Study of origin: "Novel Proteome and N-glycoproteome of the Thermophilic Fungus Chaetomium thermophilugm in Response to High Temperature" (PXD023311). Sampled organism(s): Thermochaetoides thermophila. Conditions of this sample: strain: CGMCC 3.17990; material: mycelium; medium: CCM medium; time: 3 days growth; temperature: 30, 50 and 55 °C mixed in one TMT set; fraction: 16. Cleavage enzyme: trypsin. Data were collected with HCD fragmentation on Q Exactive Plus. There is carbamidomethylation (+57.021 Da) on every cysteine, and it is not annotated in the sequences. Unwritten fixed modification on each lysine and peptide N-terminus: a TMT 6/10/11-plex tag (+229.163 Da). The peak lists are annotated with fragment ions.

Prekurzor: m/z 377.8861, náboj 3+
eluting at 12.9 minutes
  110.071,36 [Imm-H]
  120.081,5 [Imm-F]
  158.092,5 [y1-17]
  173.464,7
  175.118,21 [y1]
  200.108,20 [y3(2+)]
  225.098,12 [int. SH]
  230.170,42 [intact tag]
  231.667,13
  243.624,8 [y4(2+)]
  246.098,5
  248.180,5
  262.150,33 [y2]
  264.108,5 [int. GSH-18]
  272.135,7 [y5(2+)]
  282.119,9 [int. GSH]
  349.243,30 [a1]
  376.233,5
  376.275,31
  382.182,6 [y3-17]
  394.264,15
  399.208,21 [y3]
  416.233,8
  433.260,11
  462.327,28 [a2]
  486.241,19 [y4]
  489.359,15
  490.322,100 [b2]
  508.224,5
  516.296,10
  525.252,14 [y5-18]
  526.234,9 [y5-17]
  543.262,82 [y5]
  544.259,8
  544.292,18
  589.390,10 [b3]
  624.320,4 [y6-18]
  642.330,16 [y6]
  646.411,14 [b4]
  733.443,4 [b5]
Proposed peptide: FIVGSHSR
Probability correct: 0.99
Molecular formula: C48[13C]4H83N14[15N]O13 | Error: -3.1 ppm | Intensity explained: 78% | Bond coverage: 6 of 7 | Organism: Chaetomium thermophilum | Measured neutral mass: 1130.636 Da